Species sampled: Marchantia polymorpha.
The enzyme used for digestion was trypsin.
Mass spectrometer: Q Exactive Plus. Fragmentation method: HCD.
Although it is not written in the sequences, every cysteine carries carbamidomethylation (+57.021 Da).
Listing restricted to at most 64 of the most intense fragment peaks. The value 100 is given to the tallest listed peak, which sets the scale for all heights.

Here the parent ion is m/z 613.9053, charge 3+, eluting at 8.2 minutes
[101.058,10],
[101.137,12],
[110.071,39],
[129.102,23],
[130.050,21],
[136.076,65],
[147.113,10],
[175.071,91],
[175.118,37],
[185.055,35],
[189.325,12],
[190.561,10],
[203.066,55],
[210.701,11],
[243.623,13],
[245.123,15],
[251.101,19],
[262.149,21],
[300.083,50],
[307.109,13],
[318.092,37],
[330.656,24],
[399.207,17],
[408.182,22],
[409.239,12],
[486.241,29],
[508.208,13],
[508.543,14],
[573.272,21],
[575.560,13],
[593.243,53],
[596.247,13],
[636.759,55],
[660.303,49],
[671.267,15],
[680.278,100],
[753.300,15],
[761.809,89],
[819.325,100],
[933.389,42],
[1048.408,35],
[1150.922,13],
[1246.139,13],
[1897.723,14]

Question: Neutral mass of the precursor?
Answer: Take the m/z, subtract 1.00728, multiply what remains by 3, and you get 1838.694 Da.

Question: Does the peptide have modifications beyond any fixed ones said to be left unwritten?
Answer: Nope.

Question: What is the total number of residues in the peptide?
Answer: 17 residues.

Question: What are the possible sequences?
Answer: DSDYSSHDGSESSSHSR (0.99)

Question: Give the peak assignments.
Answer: H immonium (110.071), Y immonium (136.076), a2 (175.071), y1 (175.118), b2-H2O (185.055), b2 (203.066), y4 2+ (243.623), y2-NH3 (245.123), internal YS (251.101), y2 (262.149), b3-H2O (300.083), b3 (318.092), y6 2+ (330.656), y3 (399.207), y4 (486.241), y14 3+ (508.208), y14 3+ isotope (508.543), y5 (573.272), y16 3+ (575.560), y11 2+ (593.243), y12 2+ (636.759), y6 (660.303), y13-H2O 2+ (671.267), y13 2+ (680.278), y14-NH3 2+ (753.300), y14 2+ (761.809), y15 2+ (819.325), y9 (933.389)